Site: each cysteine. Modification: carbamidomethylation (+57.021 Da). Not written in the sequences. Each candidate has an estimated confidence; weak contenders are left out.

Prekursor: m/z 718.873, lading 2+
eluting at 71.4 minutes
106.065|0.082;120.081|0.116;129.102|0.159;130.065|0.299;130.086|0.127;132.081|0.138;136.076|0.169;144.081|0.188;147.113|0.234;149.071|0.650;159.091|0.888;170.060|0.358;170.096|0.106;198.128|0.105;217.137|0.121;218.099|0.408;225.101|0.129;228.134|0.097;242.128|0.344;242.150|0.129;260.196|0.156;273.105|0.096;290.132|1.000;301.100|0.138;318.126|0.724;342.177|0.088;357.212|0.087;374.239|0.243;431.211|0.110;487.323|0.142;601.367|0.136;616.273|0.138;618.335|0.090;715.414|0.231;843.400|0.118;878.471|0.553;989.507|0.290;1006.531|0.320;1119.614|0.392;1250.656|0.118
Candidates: {"WMIQYNNLNLK": 0.99}
PTMs: none
Matched intensity: 64%
Cleavages seen: 10 of 10
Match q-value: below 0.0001
Organism: Homo sapiens
Observed mass: 1435.731 Da
Residues whose order the peaks leave open: none
Interpreted peaks: 129.102 y1-H2O; 130.086 y1-NH3; 136.076 Y immonium; 147.113 y1; 159.091 W immonium; 228.134 int(NL); 242.150 int(IQ); 260.196 y2; 290.132 a2; 318.126 b2; 342.177 int(NNL); 357.212 y3-NH3; 374.239 y3; 431.211 b3; 487.323 y4; 601.367 y5; 715.414 y6; 878.471 y7; 989.507 y8-NH3; 1006.531 y8; 1119.614 y9; 1250.656 y10

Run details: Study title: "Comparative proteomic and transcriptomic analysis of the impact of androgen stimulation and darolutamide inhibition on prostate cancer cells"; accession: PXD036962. This sample is of Homo sapiens origin. Conditions of this sample: strain: VCaP; material: prostate cancer cell line. Proteolytic enzyme: trypsin. How were the spectra acquired? On Q Exactive Plus, using HCD.